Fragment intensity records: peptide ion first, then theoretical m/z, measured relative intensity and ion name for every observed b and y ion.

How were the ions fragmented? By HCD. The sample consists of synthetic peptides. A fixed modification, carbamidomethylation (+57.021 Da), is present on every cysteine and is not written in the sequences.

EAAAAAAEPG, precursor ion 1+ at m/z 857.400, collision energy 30
1) {173.092, 28%} y2
2) {201.087, 19%} b2
3) {272.124, 39%} b3
4) {302.135, 4%} y3
5) {343.161, 60%} b4
6) {373.172, 3%} y4
7) {414.198, 74%} b5
8) {444.209, 3%} y5
9) {485.235, 100%} b6
10) {515.246, 7%} y6
11) {556.273, 66%} b7
12) {586.283, 9%} y7
13) {657.320, 4%} y8
14) {685.315, 19%} b8

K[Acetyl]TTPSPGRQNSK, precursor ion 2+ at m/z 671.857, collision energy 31
1) {147.113, 2%} y1
2) {234.145, 3%} y2
3) {272.160, 24%} b2
4) {348.188, 2%} y3
5) {373.208, 32%} b3
6) {393.714, 6%} y7²⁺
7) {485.757, 26%} y9²⁺
8) {536.281, 32%} y10²⁺
9) {557.293, 7%} b5
10) {586.805, 3%} y11²⁺
11) {654.346, 8%} b6
12) {786.422, 27%} y7
13) {873.454, 9%} y8
14) {970.506, 100%} y9
15) {1071.554, 27%} y10
16) {1109.570, 4%} b10
17) {1172.602, 10%} y11

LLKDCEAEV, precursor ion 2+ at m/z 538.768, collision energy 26
1) {118.086, 58%} y1
2) {227.175, 38%} b2
3) {247.129, 17%} y2
4) {380.189, 23%} b6²⁺
5) {415.707, 43%} b7²⁺
6) {470.297, 7%} b4
7) {480.229, 46%} b8²⁺
8) {630.328, 8%} b5
9) {759.371, 41%} b6
10) {830.408, 94%} b7
11) {850.361, 100%} y7
12) {959.450, 96%} b8
13) {963.445, 28%} y8

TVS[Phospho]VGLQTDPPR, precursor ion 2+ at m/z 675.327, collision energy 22
1) {175.119, 3%} y1
2) {201.123, 16%} b2
3) {272.172, 4%} y2
4) {368.122, 9%} b3
5) {369.224, 100%} y3
6) {484.251, 7%} y4
7) {575.269, 14%} y10²⁺
8) {585.299, 15%} y5
9) {713.358, 20%} y6
10) {765.354, 4%} b7
11) {826.442, 8%} y7
12) {883.463, 63%} y8
13) {981.429, 18%} b9
14) {982.532, 7%} y9
15) {1149.530, 27%} y10

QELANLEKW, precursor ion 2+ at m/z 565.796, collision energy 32
1) {205.097, 33%} y1
2) {258.108, 41%} b2
3) {333.192, 100%} y2
4) {371.193, 15%} b3
5) {437.245, 3%} y7²⁺
6) {442.230, 3%} b4
7) {462.235, 25%} y3
8) {463.751, 11%} b8²⁺
9) {575.319, 18%} y4
10) {689.362, 29%} y5
11) {760.399, 31%} y6
12) {798.399, 2%} b7
13) {873.483, 22%} y7
14) {926.494, 2%} b8
15) {1002.525, 5%} y8

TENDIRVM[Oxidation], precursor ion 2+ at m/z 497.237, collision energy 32
1) {166.053, 9%} y1
2) {231.098, 50%} b2
3) {265.122, 8%} y2
4) {345.140, 2%} b3
5) {421.223, 31%} y3
6) {460.167, 5%} b4
7) {534.307, 60%} y4
8) {649.334, 28%} y5
9) {729.353, 5%} b6
10) {763.377, 100%} y6
11) {828.421, 4%} b7
12) {892.419, 9%} y7

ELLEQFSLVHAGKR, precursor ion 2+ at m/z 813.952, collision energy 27
1) {175.119, 29%} y1
2) {243.134, 74%} b2
3) {303.214, 4%} y2
4) {356.218, 24%} b3
5) {360.235, 28%} y3
6) {431.272, 34%} y4
7) {485.261, 17%} b4
8) {507.796, 5%} y9²⁺
9) {568.331, 77%} y5
10) {571.825, 33%} y10²⁺
11) {613.319, 12%} b5
12) {636.346, 52%} y11²⁺
13) {667.400, 53%} y6
14) {692.888, 100%} y12²⁺
15) {749.430, 18%} y13²⁺
16) {760.388, 11%} b6
17) {780.484, 28%} y7
18) {847.420, 6%} b7
19) {867.516, 88%} y8
20) {1014.584, 83%} y9
21) {1059.572, 7%} b9
22) {1142.643, 60%} y10
23) {1196.631, 9%} b10
24) {1267.668, 10%} b11
25) {1271.686, 45%} y11
26) {1384.770, 12%} y12
27) {1452.785, 6%} b13

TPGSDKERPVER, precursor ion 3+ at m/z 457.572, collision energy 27
1) {175.119, 5%} y1
2) {199.108, 7%} b2
3) {457.264, 19%} y7²⁺
4) {500.283, 5%} y4
5) {514.778, 5%} y8²⁺
6) {558.294, 12%} y9²⁺
7) {586.805, 100%} y10²⁺
8) {635.331, 40%} y11²⁺

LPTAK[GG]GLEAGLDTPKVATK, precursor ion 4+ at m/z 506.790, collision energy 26
1) {147.113, 7%} y1
2) {211.144, 12%} b2
3) {215.143, 3%} y6³⁺
4) {248.160, 2%} y2
5) {312.192, 3%} b3
6) {313.187, 6%} b5²⁺
7) {319.198, 3%} y3
8) {322.211, 2%} y6²⁺
9) {341.698, 10%} b6²⁺
10) {343.869, 1%} y10³⁺
11) {367.549, 6%} y11³⁺
12) {372.734, 10%} y7²⁺
13) {383.229, 3%} b4
14) {398.240, 12%} b7²⁺
15) {410.563, 3%} y12³⁺
16) {418.266, 2%} y4
17) {430.248, 11%} y8²⁺
18) {448.257, 2%} y13³⁺
19) {462.761, 14%} b8²⁺
20) {486.790, 9%} y9²⁺
21) {498.280, 10%} b9²⁺
22) {515.301, 68%} y10²⁺
23) {526.790, 1%} b10²⁺
24) {547.977, 9%} y15³⁺
25) {550.819, 100%} y11²⁺
26) {571.656, 5%} y16³⁺
27) {605.339, 40%} y17³⁺
28) {615.340, 81%} y12²⁺
29) {625.367, 9%} b5
30) {637.690, 98%} y18³⁺
31) {640.846, 3%} b12²⁺
32) {643.414, 9%} y6
33) {671.882, 5%} y13²⁺
34) {682.388, 11%} b6
35) {691.370, 4%} b13²⁺
36) {700.393, 19%} y14²⁺
37) {744.461, 6%} y7
38) {795.472, 9%} b7
39) {821.462, 3%} y15²⁺
40) {856.981, 2%} y16²⁺
41) {859.488, 10%} y8
42) {924.515, 3%} b8
43) {1029.594, 2%} y10

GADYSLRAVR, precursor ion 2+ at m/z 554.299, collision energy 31
1) {129.066, 6%} b2
2) {175.119, 26%} y1
3) {244.093, 13%} b3
4) {345.224, 6%} y3
5) {351.224, 3%} y6²⁺
6) {432.756, 100%} y7²⁺
7) {490.270, 4%} y8²⁺
8) {701.442, 2%} y6
9) {763.373, 3%} b7
10) {834.410, 4%} b8
11) {933.479, 14%} b9

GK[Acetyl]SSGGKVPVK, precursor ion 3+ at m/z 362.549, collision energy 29
1) {147.113, 79%} y1
2) {172.121, 8%} y3²⁺
3) {228.134, 44%} b2
4) {246.181, 13%} y2
5) {314.213, 4%} y6²⁺
6) {315.166, 8%} b3
7) {342.724, 29%} y7²⁺
8) {343.234, 100%} y3
9) {372.206, 1%} b8²⁺
10) {386.240, 45%} y8²⁺
11) {429.756, 69%} y9²⁺
12) {442.302, 19%} y4
13) {570.397, 3%} y5
14) {627.419, 9%} y6
15) {644.336, 10%} b7
16) {684.440, 38%} y7
17) {743.405, 10%} b8
18) {771.472, 7%} y8
19) {858.504, 2%} y9

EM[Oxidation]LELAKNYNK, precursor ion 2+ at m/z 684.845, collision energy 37
1) {147.113, 40%} y1
2) {261.156, 69%} y2
3) {277.085, 95%} b2
4) {390.169, 32%} b3
5) {424.219, 95%} y3
6) {519.212, 6%} b4
7) {620.324, 7%} y10²⁺
8) {666.357, 89%} y5
9) {737.394, 100%} y6
10) {850.478, 85%} y7
11) {979.521, 56%} y8
12) {1092.605, 52%} y9

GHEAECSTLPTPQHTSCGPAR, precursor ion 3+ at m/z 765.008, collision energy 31
1) {175.119, 6%} y1
2) {195.088, 88%} b2
3) {324.130, 59%} b3
4) {395.167, 24%} b4
5) {400.230, 6%} y4
6) {443.203, 21%} y8²⁺
7) {524.210, 21%} b5
8) {555.759, 100%} y10²⁺
9) {606.283, 18%} y11²⁺
10) {647.293, 24%} y6
11) {654.809, 44%} y12²⁺
12) {684.241, 6%} b6
13) {711.351, 18%} y13²⁺
14) {748.341, 41%} y7
15) {805.391, 9%} y15²⁺
16) {872.320, 18%} b8
17) {885.400, 56%} y8
18) {949.928, 21%} y17²⁺
19) {985.404, 68%} b9
20) {1013.458, 9%} y9
21) {1049.968, 41%} y19²⁺
22) {1110.511, 65%} y10
23) {1183.505, 18%} b11
24) {1211.559, 9%} y11
25) {1308.611, 68%} y12

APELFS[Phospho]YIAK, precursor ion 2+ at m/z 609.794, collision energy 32
1) {147.113, 92%} y1
2) {169.097, 73%} b2
3) {218.150, 59%} y2
4) {298.140, 63%} b3
5) {574.275, 100%} y9²⁺
6) {921.448, 41%} y7
7) {1050.491, 17%} y8